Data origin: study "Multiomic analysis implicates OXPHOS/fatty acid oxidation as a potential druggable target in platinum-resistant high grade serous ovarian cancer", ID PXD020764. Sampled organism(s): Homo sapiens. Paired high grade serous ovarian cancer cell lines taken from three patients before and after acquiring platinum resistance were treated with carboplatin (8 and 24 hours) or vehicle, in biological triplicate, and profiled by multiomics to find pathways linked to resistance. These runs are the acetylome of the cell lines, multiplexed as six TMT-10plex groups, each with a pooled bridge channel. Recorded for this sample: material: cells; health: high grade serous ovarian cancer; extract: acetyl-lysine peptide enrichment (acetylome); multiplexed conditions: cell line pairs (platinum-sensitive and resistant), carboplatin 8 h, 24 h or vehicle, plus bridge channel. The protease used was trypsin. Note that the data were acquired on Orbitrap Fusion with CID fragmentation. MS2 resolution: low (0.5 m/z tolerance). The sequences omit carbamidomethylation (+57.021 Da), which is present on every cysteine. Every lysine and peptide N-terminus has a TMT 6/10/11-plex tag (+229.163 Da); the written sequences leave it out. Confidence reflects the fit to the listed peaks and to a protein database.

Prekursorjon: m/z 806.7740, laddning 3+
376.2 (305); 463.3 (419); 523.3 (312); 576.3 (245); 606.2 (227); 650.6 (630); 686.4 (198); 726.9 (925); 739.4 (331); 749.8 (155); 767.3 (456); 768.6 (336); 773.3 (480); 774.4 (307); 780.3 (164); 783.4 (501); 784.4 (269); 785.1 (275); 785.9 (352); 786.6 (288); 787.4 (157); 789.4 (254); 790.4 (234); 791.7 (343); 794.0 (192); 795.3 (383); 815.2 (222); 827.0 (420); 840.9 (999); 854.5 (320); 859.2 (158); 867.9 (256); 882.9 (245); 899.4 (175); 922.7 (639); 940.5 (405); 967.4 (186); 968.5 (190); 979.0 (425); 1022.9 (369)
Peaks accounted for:
b11++: 840.9
b10++: 783.4
b4: 767.3
b13++: 979.0
y2: 463.3
y4: 739.4
y5: 854.5
y1: 376.2
y3: 576.3
b7++: 606.2
y6: 967.4
Top hit: IWTHPWCLQLDYISK 99%
Chemical formula: C109[13C]8H174N24[15N]2O27S
Share of listed intensity explained: 32%
Cleavages seen: 8 of 14
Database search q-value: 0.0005
From protein: Transcriptional regulator ATRX (ATRX, P46100)
Position in protein: 1882-1896
Taxon: Homo sapiens